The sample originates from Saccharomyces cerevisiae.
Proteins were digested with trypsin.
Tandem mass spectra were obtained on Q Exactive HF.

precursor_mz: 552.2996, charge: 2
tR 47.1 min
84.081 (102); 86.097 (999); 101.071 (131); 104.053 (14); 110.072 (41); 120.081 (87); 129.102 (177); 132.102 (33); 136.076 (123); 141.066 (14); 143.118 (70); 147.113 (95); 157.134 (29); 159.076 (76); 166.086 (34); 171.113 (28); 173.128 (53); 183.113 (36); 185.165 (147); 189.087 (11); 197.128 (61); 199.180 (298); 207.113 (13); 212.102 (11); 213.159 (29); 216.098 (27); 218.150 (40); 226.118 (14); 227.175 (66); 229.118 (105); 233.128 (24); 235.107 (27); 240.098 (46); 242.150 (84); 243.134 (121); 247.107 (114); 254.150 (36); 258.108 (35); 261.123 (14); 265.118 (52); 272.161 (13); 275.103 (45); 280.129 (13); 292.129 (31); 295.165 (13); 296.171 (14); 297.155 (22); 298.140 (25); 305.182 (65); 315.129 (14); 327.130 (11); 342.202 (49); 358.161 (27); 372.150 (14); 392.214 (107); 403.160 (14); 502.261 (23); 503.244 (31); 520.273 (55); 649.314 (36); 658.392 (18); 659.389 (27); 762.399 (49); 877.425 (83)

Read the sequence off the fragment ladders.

The precursor's neutral mass is 1102.585 Da, given m/z 552.2996 and charge 2+.

Starting from water plus a proton (19.018), the y series reads from the C-terminus:
y1 147.113: +128.095 = K
y2 218.150: +71.037 = A
y3 305.182: +87.032 = S
y4 392.214: +87.032 = S
y5 520.273: +128.059 = Q
y6 649.314: +129.041 = E
y7 762.399: +113.085 = L/I
y8 877.425: +115.026 = D
Step from the final y ion to the whole peptide (MH+): 226.17 = maybe L/I + L/I

b ions in order from the N-terminus, measured from a proton (1.007):
b2 227.175: +226.168 = maybe L/I + L/I
b3 342.202: +115.027 = D

Partial sequence: [226.168 Da]DLEQSSAK. Mass does not tell L from I, so L stands for either.

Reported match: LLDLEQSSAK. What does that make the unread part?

LL accounts for the 226.168 gap (calc. 226.168).
Whole peptide: calculated 1102.587 Da, measured 1102.585.

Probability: 0.99
Peak identities: 84.081 is K-NH3 immonium, 86.097 is L/I immonium, 101.071 is Q immonium, 129.102 is y1-H2O+, 141.066 is internal-SA-H2O, 147.113 is y1+, 159.076 is internal-SA, 199.180 is a2+, 216.098 is internal-QS, 218.150 is y2+, 227.175 is b2+, 229.118 is internal-LD, 240.098 is internal-EQ-H2O, 243.134 is internal-LE, 258.108 is internal-EQ, 305.182 is y3+, 342.202 is b3+, 358.161 is internal-DLE, 392.214 is y4+, 502.261 is y5-H2O+, 503.244 is y5-NH3+, 520.273 is y5+, 649.314 is y6+, 762.399 is y7+, 877.425 is y8+